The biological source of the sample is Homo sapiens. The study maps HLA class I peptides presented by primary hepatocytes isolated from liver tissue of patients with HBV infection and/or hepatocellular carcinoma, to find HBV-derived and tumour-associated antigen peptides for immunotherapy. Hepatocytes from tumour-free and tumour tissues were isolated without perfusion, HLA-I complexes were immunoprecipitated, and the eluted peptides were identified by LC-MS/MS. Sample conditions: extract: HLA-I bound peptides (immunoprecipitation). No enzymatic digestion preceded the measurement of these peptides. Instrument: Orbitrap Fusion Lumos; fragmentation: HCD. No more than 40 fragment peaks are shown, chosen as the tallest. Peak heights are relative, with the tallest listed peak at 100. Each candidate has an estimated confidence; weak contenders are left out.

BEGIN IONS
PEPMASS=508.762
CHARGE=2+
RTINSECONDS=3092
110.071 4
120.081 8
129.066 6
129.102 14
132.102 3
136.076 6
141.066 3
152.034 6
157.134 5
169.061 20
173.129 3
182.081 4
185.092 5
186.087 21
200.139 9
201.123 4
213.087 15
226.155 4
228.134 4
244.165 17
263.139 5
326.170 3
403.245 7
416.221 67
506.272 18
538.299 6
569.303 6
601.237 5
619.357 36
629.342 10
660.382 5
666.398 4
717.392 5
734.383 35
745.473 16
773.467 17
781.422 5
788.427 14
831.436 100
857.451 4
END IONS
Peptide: GQPDISRPF
Reliability: 99%
Could also be: none close
Molecular formula: C45H69N13O14; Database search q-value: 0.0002; Protein's organism: Homo sapiens
Peaks accounted for: 120.081 -> F immonium | 169.061 -> b2-NH3 | 173.129 -> internal IS-CO | 185.092 -> internal PD-CO | 186.087 -> b2 | 201.123 -> internal IS | 213.087 -> internal PD | 263.139 -> y2 | 326.170 -> internal PDI | 416.221 -> y7++ | 506.272 -> y4 | 569.303 -> internal PDISR | 619.357 -> y5 | 734.383 -> y6 | 831.436 -> y7